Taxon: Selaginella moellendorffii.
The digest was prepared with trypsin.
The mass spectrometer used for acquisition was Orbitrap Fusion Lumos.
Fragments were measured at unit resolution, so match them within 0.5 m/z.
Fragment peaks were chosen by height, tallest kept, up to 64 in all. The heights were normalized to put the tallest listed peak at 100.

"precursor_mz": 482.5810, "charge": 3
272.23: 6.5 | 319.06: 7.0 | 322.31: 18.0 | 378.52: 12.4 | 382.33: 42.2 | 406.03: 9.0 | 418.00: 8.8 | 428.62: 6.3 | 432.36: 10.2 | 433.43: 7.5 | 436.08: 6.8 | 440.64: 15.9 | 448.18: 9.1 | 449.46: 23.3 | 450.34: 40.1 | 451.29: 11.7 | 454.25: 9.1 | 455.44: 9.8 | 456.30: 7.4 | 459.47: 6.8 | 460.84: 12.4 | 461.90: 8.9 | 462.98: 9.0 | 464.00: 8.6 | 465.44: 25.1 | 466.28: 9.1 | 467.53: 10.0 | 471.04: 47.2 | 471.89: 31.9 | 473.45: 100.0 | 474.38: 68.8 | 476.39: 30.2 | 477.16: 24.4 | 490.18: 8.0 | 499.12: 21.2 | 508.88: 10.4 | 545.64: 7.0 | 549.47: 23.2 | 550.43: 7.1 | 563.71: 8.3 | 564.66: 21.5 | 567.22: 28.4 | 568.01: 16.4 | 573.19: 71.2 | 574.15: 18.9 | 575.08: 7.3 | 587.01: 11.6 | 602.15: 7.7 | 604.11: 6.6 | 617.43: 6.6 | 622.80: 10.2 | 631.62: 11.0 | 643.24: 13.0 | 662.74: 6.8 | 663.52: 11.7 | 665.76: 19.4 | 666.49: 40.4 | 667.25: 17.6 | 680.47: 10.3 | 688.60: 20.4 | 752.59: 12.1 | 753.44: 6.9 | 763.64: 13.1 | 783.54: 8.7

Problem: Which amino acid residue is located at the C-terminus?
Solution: R, arginine.

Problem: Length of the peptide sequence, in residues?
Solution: The peptide has 12 residues.

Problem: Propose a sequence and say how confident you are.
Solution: SPSHINFNVQFR
Assignment confidence: 98%
Competing matches: none close

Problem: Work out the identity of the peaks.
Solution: b3 (272.23), b6++ (319.06), y2 (322.31), y6++ (406.03), y3-H2O (432.36), b8++ (449.46), y3 (450.34), y3 iso1 (451.29), y7++ (462.98), b9++ (499.12), y4 (549.47), y4 iso1 (550.43), y10++ (631.62), y5 (663.52), b7 (783.54)